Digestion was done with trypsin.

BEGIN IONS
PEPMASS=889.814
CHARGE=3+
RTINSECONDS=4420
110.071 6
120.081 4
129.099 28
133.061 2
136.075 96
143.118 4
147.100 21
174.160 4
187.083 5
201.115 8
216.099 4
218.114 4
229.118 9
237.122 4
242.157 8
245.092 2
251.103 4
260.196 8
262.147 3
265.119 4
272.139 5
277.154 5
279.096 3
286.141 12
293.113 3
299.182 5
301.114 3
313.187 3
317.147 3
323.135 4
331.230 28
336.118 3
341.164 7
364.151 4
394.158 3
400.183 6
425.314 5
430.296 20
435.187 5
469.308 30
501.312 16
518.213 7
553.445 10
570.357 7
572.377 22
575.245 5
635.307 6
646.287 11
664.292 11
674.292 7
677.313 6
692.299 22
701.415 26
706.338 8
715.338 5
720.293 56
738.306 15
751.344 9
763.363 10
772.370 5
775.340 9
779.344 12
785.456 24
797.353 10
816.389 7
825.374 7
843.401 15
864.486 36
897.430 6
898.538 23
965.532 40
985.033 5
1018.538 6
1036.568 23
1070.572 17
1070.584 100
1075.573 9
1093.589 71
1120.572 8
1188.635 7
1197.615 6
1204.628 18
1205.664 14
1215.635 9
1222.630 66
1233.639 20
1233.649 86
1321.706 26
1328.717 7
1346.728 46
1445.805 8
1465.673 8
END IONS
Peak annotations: {"260.196": "y2+", "331.230": "y3+", "430.296": "y4+", "572.377": "y6+", "701.415": "y7+", "864.486": "y8+", "965.532": "y9+", "1036.568": "y10+", "1093.589": "y11+", "1222.630": "y12+", "1321.706": "y13+", "469.308": "b5+", "570.357": "b6+", "785.456": "b8+", "898.538": "b9+", "1070.584": "b11+", "1233.649": "b12+", "1346.728": "b13+", "1445.805": "b14+", "1204.628": "b24++", "1018.538": "y10-H2O+", "1075.573": "y11-H2O+", "1215.635": "b12-H2O+", "1328.717": "b13-H2O+", "216.099": "internal-TN", "229.118": "internal-VE", "237.122": "internal-TY-CO", "251.103": "internal-DY-CO", "265.119": "internal-TY", "277.154": "internal-YL", "279.096": "internal-DY", "286.141": "internal-IGD", "293.113": "internal-YE", "313.187": "internal-AAVA", "317.147": "internal-TTN", "336.118": "internal-GDY", "364.151": "internal-YEA", "400.183": "internal-NIGD", "435.187": "internal-YEAA", "136.075": "Y immonium"}
Sequences that fit: {"KVAGITTNIGDYLVEGATYEAAVALK": "99%"}
Modified residues: none; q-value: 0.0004; Neutral mass: 2666.420 Da; Order not shown by the fragments: K1-I5, T7-N8, G10-D11, L25-K26